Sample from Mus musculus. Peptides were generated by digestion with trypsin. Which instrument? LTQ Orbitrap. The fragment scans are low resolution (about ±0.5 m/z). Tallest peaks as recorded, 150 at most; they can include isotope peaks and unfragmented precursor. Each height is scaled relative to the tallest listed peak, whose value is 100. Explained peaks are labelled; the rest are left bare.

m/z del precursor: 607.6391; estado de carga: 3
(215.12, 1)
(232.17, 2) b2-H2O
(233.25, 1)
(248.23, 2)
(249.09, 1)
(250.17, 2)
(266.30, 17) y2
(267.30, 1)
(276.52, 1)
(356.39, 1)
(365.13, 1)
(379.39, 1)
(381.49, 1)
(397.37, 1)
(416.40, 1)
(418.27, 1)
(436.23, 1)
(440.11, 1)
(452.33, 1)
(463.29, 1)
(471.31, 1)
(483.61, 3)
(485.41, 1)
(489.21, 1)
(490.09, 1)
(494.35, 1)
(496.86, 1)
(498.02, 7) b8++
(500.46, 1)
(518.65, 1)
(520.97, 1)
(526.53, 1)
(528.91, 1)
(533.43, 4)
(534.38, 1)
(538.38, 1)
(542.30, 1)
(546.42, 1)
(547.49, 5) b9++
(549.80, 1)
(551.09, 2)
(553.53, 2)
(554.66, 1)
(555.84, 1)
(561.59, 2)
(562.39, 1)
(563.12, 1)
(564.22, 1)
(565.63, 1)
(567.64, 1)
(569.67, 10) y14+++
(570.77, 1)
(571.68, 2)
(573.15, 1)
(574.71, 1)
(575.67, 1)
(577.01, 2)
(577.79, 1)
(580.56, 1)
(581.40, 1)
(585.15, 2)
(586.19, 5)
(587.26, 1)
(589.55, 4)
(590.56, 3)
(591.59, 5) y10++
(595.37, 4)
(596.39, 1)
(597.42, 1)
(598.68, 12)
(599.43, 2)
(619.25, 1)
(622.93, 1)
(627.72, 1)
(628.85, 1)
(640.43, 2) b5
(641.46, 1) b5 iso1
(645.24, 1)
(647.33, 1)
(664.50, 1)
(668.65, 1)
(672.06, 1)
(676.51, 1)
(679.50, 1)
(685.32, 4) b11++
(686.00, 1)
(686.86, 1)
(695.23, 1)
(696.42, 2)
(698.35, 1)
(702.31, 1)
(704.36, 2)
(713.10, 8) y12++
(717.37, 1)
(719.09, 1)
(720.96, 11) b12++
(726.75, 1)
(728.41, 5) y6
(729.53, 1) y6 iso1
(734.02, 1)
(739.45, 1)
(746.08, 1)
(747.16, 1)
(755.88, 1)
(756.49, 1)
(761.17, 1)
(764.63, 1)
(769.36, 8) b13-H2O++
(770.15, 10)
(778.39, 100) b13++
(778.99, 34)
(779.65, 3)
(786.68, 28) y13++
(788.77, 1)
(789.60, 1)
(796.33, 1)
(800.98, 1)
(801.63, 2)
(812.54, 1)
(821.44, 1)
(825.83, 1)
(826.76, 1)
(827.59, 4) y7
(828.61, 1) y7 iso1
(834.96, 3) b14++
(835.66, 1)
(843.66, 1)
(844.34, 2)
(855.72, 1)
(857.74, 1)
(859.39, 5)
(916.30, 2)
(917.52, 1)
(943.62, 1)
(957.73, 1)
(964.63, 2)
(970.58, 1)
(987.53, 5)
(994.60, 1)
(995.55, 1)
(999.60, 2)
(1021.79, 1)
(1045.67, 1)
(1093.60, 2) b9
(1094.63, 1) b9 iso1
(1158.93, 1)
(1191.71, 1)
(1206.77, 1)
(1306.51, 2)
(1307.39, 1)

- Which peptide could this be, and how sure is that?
  - DK[Label:13C(6)]FNEC[Carbamidomethyl]GHVLYADIK[Label:13C(6)] [almost certain, 99%]

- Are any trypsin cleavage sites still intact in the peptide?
  There are none.

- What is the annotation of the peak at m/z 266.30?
  Peak at m/z 266.30, assigned y2: the last 2 residues (IK), charge 1+.

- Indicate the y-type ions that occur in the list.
  y2, y6, y7, y10, y12, y13 and y14.